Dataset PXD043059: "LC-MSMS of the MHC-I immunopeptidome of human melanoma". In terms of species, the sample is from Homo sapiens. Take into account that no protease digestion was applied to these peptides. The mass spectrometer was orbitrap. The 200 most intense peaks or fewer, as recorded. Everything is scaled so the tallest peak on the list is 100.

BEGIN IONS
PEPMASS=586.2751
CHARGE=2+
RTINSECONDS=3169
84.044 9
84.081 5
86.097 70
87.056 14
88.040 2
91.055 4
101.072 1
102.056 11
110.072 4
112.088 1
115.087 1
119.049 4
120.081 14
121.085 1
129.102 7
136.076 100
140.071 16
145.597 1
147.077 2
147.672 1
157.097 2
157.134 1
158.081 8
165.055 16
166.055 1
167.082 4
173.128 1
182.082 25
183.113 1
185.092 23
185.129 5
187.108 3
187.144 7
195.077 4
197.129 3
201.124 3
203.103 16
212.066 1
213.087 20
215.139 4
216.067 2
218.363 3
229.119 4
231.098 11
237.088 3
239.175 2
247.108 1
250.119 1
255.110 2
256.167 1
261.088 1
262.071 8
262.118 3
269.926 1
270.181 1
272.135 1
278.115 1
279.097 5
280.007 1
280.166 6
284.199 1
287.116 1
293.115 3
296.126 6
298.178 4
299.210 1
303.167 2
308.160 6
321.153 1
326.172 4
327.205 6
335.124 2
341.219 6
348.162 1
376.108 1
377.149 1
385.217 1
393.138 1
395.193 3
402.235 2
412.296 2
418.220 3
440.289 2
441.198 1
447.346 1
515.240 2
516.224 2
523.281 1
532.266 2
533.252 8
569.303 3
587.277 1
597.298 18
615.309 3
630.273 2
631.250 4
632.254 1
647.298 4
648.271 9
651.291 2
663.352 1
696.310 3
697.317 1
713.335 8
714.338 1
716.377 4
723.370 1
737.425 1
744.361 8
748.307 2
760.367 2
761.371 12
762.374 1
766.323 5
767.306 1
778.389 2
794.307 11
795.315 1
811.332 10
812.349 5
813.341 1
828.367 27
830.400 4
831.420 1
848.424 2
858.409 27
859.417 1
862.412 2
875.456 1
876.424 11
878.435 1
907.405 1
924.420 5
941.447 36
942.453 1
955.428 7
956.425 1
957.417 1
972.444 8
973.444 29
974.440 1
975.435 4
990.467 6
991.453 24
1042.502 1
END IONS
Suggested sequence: ETIDRFNNY
Match probability: 99%
Chemical formula: C51H74N14O18; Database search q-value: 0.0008; Organism: Homo sapiens; Order not shown by the fragments: F6-N7
Ion assignments: 84.044 (imm(E-H2O)); 86.097 (imm(L/I)); 87.056 (imm(N)); 88.040 (imm(D)); 102.056 (a1+); 112.088 (imm(R-NH3)); 120.081 (imm(F)); 121.085 (imm(F) isotope); 136.076 (imm(Y)); 182.082 (y1+); 187.144 (internal TI-CO); 197.129 (internal TI-H2O); 201.124 (internal ID-CO); 203.103 (a2+); 213.087 (b2-H2O+); 215.139 (internal TI); 229.119 (internal ID); 231.098 (b2+); 262.118 (internal FN); 272.135 (internal DR); 278.115 (y2-H2O+); 279.097 (y2-NH3+); 296.126 (y2+); 308.160 (b5++); 326.172 (b3-H2O+); 385.217 (internal IDR); 393.138 (y3-NH3+); 418.220 (internal RFN); 441.198 (b4-H2O+); 532.266 (internal RFNN); 533.252 (internal DRFN); 597.298 (b5-H2O+); 615.309 (b5+); 696.310 (y5-NH3+); 697.317 (y5-NH3+ isotope); 713.335 (y5+); 714.338 (y5+ isotope); 744.361 (b6-H2O+); 811.332 (y6-NH3+); 828.367 (y6+); 848.424 (a7+); 858.409 (b7-H2O+); 859.417 (b7-H2O+ isotope); 876.424 (b7+); 924.420 (y7-NH3+); 941.447 (y7+); 942.453 (y7+ isotope); 973.444 (b8-NH3+); 974.440 (b8-NH3+ isotope); 990.467 (b8+); 1042.502 (y8+)